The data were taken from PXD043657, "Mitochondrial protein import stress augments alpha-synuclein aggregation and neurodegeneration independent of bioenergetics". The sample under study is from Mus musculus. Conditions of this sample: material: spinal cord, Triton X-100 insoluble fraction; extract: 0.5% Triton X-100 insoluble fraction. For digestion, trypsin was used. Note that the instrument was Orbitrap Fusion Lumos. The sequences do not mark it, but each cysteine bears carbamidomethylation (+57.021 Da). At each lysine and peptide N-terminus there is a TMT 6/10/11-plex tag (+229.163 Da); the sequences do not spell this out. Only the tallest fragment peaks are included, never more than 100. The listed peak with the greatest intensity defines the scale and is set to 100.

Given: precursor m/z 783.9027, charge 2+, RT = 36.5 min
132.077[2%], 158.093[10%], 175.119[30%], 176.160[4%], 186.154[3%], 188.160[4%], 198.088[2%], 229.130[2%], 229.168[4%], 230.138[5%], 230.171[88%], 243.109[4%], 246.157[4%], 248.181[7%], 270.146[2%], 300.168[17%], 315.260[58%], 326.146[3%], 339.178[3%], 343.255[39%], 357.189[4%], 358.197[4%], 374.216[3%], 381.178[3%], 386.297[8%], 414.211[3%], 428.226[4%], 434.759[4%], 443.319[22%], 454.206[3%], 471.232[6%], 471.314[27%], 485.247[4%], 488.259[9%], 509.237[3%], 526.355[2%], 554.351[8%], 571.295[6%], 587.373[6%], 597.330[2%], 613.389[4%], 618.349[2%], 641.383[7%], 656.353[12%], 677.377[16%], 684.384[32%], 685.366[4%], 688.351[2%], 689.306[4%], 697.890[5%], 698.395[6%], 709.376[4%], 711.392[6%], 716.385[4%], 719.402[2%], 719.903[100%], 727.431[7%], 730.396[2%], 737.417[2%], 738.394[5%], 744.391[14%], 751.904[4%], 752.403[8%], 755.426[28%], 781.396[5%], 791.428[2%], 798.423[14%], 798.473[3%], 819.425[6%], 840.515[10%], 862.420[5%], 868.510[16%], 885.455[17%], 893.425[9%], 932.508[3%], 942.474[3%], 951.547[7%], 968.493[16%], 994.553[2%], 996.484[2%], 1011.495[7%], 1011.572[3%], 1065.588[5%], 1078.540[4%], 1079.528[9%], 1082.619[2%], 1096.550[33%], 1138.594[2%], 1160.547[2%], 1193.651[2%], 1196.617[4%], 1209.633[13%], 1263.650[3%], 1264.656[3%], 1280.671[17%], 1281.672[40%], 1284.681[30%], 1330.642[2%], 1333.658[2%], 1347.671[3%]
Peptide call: IQM[Oxidation]SNLM[Oxidation]NQAR, high, 99%
Modifications: oxidation on M3 and oxidation on M7
Chemical formula: C60[13C]4H112N19[15N]O21S2
Backbone bonds with an ion: 10 of 10
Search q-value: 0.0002
Protein match: V-type proton ATPase subunit E 1 (Atp6v1e1, P50518)
Protein's organism: Mus musculus
Residues the ladder does not order: none
Assigned peaks:
y1-NH3 158.093
y1 175.119
y2-NH3 229.130
tag ion 230.171
y2 246.157
a1 315.260
b1 343.255
y3-NH3 357.189
y3 374.216
a2 443.319
y4-NH3 471.232
b2 471.314
y4 488.259
b3-CH4SO 554.351
y5-CH4SO 571.295
b3 618.349
b4-CH4SO 641.383
y6-CH4SO 684.384
b4-NH3 688.351
precursor-CH4SO 2+ 751.904
precursor-CH4SO 2+ 13C 752.403
b5-CH4SO 755.426
a5 791.428
y7-CH4SO 798.423
b5 819.425
y7 862.420
b6-CH4SO 868.510
y8-CH4SO 885.455
b6 932.508
y10-CH4SO 1160.547